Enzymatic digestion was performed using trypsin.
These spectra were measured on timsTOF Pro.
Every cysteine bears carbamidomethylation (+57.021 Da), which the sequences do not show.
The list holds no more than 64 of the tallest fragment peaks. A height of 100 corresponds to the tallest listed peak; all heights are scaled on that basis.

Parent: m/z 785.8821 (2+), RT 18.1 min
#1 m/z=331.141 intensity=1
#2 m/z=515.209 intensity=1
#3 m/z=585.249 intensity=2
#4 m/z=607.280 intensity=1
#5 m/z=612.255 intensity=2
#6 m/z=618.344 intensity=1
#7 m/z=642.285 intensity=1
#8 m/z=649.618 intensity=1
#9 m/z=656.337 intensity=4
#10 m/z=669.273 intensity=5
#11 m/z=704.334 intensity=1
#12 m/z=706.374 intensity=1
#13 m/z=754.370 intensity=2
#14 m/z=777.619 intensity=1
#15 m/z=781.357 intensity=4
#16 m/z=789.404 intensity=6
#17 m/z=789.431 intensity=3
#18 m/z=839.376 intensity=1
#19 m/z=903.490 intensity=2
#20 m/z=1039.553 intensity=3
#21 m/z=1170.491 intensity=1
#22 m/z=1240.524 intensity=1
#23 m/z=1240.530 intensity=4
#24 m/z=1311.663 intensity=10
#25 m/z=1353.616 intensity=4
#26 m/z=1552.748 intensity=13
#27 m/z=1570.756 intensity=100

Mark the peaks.
y6 at 618.344; y8 +GN at 789.404; y10 +HI at 1039.553; y13 +ASN at 1311.663; y13^2 at 656.337; b3 +CVA at 331.141; b6 +SNH at 669.273; b8 +IG at 839.376; b11^2 +NSE at 585.249; b12 +A at 1240.530; b13 +L at 1353.616; b12-17^2 at 612.255; precursor at 1570.756

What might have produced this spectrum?
CVASNHIGNSEALAK
Match confidence: 99%

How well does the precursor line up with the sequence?
Theoretical m/z = 785.8857, thus error = -4.6 ppm.

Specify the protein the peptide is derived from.
Basement membrane-specific heparan sulfate proteoglycan core protein-like (LOC116042808, A0A8C9YEX3, Sander lucioperca), residues 361 to 375.